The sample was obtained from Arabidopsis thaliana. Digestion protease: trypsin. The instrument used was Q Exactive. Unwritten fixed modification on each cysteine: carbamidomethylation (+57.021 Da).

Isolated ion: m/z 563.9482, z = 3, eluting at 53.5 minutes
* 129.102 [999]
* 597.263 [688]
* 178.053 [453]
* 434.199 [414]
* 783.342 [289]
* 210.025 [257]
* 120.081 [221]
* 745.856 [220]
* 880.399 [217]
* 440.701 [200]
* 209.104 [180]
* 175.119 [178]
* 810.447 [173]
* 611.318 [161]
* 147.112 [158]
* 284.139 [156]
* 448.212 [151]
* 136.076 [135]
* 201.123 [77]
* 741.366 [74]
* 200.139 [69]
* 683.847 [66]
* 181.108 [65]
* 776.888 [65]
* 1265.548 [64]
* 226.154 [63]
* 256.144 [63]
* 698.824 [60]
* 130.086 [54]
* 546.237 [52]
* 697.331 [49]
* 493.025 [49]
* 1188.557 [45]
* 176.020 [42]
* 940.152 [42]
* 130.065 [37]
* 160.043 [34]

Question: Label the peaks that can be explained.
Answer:
* 175.12 = y1
* 434.20 = y4
* 597.26 = y5
* 783.34 = y6
* 880.40 = y7
* 440.70 = y7++
* 1265.55 = y12
* 697.33 = y13++
* 745.86 = y14++
* 200.14 = b2
* 810.45 = b9
* 226.15 = int. KP
* 256.14 = int. PW-CO
* 284.14 = int. PW
* 136.08 = imm Y

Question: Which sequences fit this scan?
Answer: AKPKGPSGSPWYGSDR, probability 0.99

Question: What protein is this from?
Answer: Chlorophyll a-b binding protein 2, chloroplastic (LHCB1.1, P0CJ48), residues 40 to 55; the same sequence is also encoded elsewhere (other genes: 4).

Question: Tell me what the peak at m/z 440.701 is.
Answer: The ion observed at m/z 440.701 is y7++. It represents the last 7 residues (PWYGSDR), charge 2+.